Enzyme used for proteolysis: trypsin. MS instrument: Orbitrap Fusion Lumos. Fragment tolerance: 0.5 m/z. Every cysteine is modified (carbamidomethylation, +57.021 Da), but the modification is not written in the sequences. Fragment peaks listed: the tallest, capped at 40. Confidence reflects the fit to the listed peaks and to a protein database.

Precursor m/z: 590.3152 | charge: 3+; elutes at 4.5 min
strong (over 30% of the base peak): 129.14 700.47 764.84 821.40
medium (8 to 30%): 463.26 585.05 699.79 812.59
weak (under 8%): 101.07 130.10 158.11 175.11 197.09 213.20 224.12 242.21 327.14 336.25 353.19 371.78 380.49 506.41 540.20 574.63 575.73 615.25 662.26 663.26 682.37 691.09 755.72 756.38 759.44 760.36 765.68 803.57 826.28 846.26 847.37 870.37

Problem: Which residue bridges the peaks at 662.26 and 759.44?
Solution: For a gap of 97.18, the match is proline (P), with residue mass 97.05.

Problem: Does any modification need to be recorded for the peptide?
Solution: No reportable modification.

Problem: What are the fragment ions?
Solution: 101.07 is a1 | 158.11 is y1-NH3 | 175.11 is y1 | 224.12 is b2-H2O | 242.21 is b2 | 353.19 is b3-H2O | 380.49 is y8++ | 463.26 is y5 | 662.26 is y7 | 682.37 is b13++ | 699.79 is y14++ | 759.44 is y8 | 760.36 is y8 isotope | 764.84 is y15++ | 821.40 is y16++

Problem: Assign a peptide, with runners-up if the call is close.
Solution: KLEGIRPESPAQGSGSR
Assignment confidence: very high

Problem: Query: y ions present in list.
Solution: y1, y5, y7, y8, y14, y15 and y16.

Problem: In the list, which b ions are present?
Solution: b2 and b13.

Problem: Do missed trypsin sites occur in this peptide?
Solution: Yes; the enzyme missed 1, after K1.